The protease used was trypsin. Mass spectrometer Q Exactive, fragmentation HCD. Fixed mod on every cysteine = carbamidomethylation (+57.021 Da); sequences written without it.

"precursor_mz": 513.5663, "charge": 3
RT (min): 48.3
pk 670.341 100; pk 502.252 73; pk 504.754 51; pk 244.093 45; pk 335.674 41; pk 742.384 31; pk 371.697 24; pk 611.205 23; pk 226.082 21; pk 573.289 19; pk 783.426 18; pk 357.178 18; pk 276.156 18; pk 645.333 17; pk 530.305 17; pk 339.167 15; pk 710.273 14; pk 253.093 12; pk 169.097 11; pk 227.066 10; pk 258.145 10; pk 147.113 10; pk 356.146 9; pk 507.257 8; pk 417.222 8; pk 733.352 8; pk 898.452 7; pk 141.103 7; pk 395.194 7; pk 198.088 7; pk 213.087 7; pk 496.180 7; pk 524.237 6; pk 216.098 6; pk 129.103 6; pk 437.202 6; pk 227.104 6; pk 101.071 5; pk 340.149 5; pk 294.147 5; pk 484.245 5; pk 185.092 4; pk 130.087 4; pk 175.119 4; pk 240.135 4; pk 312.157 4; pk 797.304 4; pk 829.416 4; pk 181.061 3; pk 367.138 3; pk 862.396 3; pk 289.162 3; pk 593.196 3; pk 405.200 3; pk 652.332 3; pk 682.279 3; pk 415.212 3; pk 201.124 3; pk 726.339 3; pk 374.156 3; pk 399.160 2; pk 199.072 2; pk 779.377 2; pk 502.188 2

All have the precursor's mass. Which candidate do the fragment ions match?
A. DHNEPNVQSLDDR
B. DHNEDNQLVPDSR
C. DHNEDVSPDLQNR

It's C: DHNEDVSPDLQNR. In terms of matched b and y ions, the counts are 5 for A, 6 for B and 16 for C.

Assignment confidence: near certain, 99%
Ions assigned: 101.071 = imm(Q) | 175.119 = y1 | 253.093 = b2 | 289.162 = y2 | 357.178 = internal-DLQ | 367.138 = b3 | 371.697 = y6^2 | 399.160 = b7^2 | 415.212 = y7^2 | 417.222 = y3 | 496.180 = b4 | 530.305 = y4 | 593.196 = b5-H2O | 611.205 = b5 | 645.333 = y5 | 682.279 = a6 | 710.273 = b6 | 742.384 = y6 | 797.304 = b7 | 829.416 = y7